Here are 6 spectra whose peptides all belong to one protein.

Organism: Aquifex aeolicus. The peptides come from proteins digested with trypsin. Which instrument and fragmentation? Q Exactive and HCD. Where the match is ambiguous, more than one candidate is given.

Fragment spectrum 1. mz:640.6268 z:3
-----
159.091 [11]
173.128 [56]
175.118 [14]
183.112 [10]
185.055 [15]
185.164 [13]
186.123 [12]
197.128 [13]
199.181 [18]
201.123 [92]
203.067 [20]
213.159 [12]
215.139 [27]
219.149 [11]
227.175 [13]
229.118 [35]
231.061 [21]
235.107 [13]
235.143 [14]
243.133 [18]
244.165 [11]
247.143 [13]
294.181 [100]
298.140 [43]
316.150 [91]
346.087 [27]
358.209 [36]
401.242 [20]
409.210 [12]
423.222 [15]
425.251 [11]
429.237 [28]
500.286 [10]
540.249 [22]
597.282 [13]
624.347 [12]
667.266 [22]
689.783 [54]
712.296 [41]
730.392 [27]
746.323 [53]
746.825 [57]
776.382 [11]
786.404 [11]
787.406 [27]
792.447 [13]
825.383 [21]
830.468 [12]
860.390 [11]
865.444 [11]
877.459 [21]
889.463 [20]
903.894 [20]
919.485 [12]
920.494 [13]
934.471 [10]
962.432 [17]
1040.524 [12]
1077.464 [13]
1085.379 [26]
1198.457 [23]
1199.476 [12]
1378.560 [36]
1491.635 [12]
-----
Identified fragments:
mz,ion
294.181,y2 +FK
409.210,y3 +D
540.249,y4 +M
712.296,y6 +GD
825.383,y7 +L
962.432,y8 +H
1077.464,y9 +D
1378.560,y12 +GDE
689.783,y12^2
1491.635,y13 +L
746.323,y13^2
860.390,y15^2 +DI
903.894,y16^2 +S
201.123,b2 +LS
316.150,b3 +D
429.237,b4 +I
183.112,b2-H2O
298.140,b3-H2O
173.128,a2
401.242,a4
185.055,int(SD-H2O)
199.181,int(IL-CO)
203.067,int(SD)
227.175,int(IL)
229.118,int(DI)
746.825,y13^2 iso1
Interpretation: LSDILGDEDHLGDMDFK (confidence 99%)

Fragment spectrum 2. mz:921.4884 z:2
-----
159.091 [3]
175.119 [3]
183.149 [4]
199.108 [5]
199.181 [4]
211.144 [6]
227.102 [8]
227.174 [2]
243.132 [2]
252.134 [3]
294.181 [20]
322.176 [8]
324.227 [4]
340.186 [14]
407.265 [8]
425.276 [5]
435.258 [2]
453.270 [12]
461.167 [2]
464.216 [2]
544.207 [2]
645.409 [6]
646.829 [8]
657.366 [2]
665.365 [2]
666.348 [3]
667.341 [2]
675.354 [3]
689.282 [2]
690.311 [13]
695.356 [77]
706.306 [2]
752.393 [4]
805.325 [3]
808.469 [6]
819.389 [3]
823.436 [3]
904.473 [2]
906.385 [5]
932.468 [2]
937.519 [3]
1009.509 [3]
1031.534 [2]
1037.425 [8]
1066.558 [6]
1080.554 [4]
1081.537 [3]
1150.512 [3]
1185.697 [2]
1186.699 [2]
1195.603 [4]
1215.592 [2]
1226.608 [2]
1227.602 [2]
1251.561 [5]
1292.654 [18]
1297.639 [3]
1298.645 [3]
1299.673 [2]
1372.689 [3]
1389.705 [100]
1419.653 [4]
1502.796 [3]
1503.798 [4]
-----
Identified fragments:
mz,ion
175.119,y1 +R
645.409,y5
808.469,y6 +Y
937.519,y7 +E
1066.558,y8 +E
1195.603,y9 +E
1292.654,y10 +P
646.829,y10^2
1389.705,y11 +P
695.356,y11^2
1502.796,y12 +L
227.102,b2 +EP
340.186,b3 +L
453.270,b4 +L
1372.689,y11-NH3
322.176,b3-H2O
435.258,b4-H2O
199.108,a2
425.276,a4
183.149,int(PL-CO)
199.181,int(LL-CO)
211.144,int(PL)
227.174,int(LL)
324.227,int(PLL)
1503.798,y12 iso1
Interpretation: EPLLPPEEEYPFIIR (confidence 99%)

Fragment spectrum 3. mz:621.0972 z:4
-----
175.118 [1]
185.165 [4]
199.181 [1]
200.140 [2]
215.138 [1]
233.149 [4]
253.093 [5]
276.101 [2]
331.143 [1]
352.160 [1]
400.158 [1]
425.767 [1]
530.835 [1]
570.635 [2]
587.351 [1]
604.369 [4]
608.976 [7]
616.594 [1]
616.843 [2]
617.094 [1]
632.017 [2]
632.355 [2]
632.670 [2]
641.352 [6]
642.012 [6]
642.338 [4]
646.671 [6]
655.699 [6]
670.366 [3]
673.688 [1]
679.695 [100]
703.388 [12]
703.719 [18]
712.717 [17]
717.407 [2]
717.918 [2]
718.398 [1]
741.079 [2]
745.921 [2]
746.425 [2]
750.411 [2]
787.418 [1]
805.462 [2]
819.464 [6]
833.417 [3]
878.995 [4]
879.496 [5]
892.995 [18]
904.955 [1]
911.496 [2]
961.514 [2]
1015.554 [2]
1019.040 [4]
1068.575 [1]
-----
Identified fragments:
mz,ion
233.149,y2 +IT
425.767,b7^2
530.835,b9^2 +PL
604.369,b10^2 +F
745.921,b13^2 +PEG
819.464,b14^2 +F
892.995,b15^2 +F
641.352,b16^3 +H
1019.040,b17^2 +D
679.695,b17^3
1068.575,b18^2 +V
712.717,b18^3
750.411,b19^3 +I
215.138,y2-H2O
185.165,a2
616.594,precursor-H2O^4
616.843,precursor-NH3^4
253.093,int(HD)
352.160,int(HDV)
617.094,precursor-NH3^4 iso1
746.425,b13^2 iso1
Interpretation: VIDRPIRPLFPEGFFHDVIIT (confidence 99%)

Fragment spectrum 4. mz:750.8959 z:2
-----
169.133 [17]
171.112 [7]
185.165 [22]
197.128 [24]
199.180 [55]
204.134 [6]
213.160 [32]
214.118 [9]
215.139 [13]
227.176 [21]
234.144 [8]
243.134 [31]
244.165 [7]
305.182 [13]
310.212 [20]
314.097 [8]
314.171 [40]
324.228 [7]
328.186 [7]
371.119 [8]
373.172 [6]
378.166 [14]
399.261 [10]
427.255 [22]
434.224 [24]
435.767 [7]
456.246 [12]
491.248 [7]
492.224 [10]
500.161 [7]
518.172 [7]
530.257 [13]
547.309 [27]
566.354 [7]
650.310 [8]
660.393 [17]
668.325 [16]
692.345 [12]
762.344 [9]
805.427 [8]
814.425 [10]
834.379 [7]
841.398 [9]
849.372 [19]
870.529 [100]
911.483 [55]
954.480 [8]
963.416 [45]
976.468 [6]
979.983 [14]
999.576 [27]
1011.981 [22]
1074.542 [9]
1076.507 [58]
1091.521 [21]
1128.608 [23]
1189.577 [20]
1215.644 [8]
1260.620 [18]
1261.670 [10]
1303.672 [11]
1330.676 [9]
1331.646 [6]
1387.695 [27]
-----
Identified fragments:
mz,ion
204.134,y2 +GK
305.182,y3 +T
434.224,y4 +E
547.309,y5 +I
660.393,y6 +I
870.529,y8 +PI
435.767,y8^2
999.576,y9 +E
1128.608,y10 +E
1215.644,y11 +S
1330.676,y12 +N(+0.98)
1387.695,y13 +G
171.112,b2 +IG
373.172,b4 +N(+0.98)S
841.398,b8
954.480,b9 +I
427.255,y8-NH3^2
324.228,int(PII)
566.354,int(PIIIE)
Interpretation: IGN(+0.98)SEEPIIIETGK (confidence 99%)

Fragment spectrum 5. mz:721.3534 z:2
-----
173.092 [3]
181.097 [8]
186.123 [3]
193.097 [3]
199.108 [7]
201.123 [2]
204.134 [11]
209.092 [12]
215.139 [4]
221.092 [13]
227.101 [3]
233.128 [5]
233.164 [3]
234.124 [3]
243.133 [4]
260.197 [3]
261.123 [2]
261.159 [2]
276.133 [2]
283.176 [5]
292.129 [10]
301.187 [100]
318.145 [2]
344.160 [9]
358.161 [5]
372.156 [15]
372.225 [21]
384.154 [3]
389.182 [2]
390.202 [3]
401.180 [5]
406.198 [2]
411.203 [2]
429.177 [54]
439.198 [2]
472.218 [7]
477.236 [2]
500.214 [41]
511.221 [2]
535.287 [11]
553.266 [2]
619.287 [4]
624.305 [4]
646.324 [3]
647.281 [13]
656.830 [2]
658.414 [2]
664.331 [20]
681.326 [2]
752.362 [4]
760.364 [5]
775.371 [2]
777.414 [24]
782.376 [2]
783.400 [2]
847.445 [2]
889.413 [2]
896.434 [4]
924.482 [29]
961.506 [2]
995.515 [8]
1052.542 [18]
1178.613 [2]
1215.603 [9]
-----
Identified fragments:
mz,ion
204.134,y2 +GK
301.187,y3 +P
372.225,y4 +A
535.287,y5 +Y
664.331,y6 +E
777.414,y7 +I
924.482,y8 +F
995.515,y9 +A
1052.542,y10 +G
1215.603,y11 +Y
656.830,y12^2 +P
227.101,b2 +EP
186.123,y2-H2O
283.176,y3-H2O
646.324,y6-H2O
209.092,b2-H2O
372.156,b3-H2O
429.177,b4-H2O
500.214,b5-H2O
647.281,b6-H2O
760.364,b7-H2O
889.413,b8-H2O
199.108,a2
193.097,int(YG-CO)
215.139,int(IE-CO)
221.092,int(YG)
233.128,int(PY-CO)
233.164,int(FI-CO)
243.133,int(IE)
261.123,int(PY)
261.159,int(FI)
276.133,int(GAF)
292.129,int(YGA)
318.145,int(PYG)
389.182,int(PYGA)
390.202,int(FIE)
406.198,int(IEY)
439.198,int(YGAF)
477.236,int(IEYA)
553.266,int(FIEY)
Interpretation: EPYGAFIEYAPGK (confidence 99%)

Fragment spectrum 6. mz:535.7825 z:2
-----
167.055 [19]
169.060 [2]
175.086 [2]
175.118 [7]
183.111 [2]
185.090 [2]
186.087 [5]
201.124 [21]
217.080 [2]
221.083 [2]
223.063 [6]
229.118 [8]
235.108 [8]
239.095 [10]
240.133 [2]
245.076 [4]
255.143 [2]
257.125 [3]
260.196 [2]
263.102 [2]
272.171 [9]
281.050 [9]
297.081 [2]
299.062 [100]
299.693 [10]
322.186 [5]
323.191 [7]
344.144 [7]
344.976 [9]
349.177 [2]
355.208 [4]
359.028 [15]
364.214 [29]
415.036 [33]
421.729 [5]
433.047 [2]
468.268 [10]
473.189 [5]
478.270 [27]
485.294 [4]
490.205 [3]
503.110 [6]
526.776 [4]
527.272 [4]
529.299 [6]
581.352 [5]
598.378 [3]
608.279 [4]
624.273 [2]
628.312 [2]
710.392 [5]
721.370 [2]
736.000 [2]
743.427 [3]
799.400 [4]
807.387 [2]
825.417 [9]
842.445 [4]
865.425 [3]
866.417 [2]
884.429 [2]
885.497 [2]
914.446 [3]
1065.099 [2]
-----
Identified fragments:
mz,ion
175.118,y1 +R
272.171,y2 +P
485.294,y4 +GR
598.378,y5 +L
299.693,y5^2
364.214,y6^2 +E
842.445,y7 +D
421.729,y7^2
478.270,y8^2 +L
229.118,b2 +DL
344.144,b3 +D
473.189,b4 +E
799.400,b7 +LGR
255.143,y2-NH3
468.268,y4-NH3
581.352,y5-NH3
710.392,y6-NH3
355.208,y6-H2O^2
825.417,y7-NH3
201.124,a2
526.776,precursor-H2O^2
527.272,precursor-NH3^2
Interpretation: DLDELGRPR (confidence 99%)

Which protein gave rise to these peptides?
Polyribonucleotide nucleotidyltransferase (pnp, O66593).

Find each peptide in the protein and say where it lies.
IGNSEEPIIIETGK (9-22), VIDRPIRPLFPEGFFHDVIIT (94-114), EPLLPPEEEYPFIIR (411-425), LSDILGDEDHLGDMDFK (479-495), DLDELGRPR (678-686), EPYGAFIEYAPGK (718-730).

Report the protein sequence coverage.
The peptides include 89 of the 775 residues of the protein (11%).